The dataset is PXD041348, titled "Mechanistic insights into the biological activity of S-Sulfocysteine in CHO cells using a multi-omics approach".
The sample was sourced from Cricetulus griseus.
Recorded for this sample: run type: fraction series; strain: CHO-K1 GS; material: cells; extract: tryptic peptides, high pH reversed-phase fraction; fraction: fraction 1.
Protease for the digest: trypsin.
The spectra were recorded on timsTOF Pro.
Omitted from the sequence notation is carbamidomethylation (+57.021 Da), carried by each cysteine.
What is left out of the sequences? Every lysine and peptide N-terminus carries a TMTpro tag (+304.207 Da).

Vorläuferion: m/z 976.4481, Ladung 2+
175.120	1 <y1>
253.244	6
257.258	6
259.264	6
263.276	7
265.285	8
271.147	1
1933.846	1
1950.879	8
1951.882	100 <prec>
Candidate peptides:
1. QSQSYCTDTECLR (prob. 60%)
Observed mass: 1950.882 Da